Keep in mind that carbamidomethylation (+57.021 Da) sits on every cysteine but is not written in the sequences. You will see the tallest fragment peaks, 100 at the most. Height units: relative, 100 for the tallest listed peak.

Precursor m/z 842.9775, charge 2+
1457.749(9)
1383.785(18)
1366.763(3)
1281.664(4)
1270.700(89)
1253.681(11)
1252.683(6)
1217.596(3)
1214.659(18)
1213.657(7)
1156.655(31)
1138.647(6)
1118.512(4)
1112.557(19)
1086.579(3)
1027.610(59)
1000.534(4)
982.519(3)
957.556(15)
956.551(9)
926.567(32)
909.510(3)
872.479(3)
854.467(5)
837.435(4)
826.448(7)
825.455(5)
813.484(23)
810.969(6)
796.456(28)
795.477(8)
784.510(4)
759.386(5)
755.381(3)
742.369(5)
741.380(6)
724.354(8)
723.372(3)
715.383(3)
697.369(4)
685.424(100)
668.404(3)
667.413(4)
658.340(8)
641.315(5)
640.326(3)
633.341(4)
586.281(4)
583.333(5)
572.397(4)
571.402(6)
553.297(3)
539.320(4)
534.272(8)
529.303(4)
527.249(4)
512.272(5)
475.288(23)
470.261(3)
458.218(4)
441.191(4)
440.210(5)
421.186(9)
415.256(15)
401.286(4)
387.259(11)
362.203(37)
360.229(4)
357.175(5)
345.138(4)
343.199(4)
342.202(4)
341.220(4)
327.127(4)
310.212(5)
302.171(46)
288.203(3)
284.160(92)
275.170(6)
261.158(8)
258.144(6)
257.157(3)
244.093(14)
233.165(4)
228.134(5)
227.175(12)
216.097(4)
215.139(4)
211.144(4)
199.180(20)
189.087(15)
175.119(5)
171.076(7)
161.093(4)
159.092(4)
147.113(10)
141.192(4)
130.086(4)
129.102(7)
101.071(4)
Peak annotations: 101.071: Q immonium | 129.102: y1-H2O | 130.086: y1-NH3 | 147.113: y1 | 161.093: a2 | 171.076: b2-H2O | 189.087: b2 | 211.144: internal PI | 215.139: internal TL | 216.097: internal SQ | 228.134: internal IN | 244.093: internal NE | 258.144: y2-NH3 | 275.170: y2 | 284.160: b3-H2O | 302.171: b3 | 327.127: internal NET-H2O | 341.220: internal LIN | 343.199: internal TLQ | 345.138: internal NET | 357.175: internal INE | 362.203: y3 | 387.259: a4 | 415.256: b4 | 475.288: y4 | 512.272: b5-NH3 | 529.303: b5 | 539.320: internal PILSQ | 640.326: b6-H2O | 641.315: b6-NH3 | 658.340: b6 | 667.413: y6-H2O | 668.404: y6-NH3 | 685.424: y6 | 741.380: b7-H2O | 742.369: b7-NH3 | 759.386: b7 | 795.477: y7-H2O | 796.456: y7-NH3 | 813.484: y7 | 854.467: b8-H2O | 872.479: b8 | 926.567: y8 | 982.519: b9-H2O | 1000.534: b9 | 1027.610: y9 | 1138.647: y10-H2O | 1156.655: y10 | 1252.683: y11-H2O | 1253.681: y11-NH3 | 1270.700: y11 | 1366.763: y12-NH3 | 1383.785: y12
Possible sequences:
#1 STLINETLQPILSQK: 99%
Modifications: none
Precursor mass error: -0.2 ppm
Probably mixed in: LLDQGEAGDNVGLLLR/2 at m/z 841.96, with 175.119: y1 | 227.175: b2 | 288.203: y2 | 342.202: b3 | 401.286: y3 | 470.261: b4 | 956.551: y9 | 1213.657: y12

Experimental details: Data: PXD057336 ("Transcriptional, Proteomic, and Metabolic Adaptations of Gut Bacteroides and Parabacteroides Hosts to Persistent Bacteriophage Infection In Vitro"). The protease used was trypsin. The mass spectrometer used was Orbitrap Exploris 480, with HCD as the fragmentation method.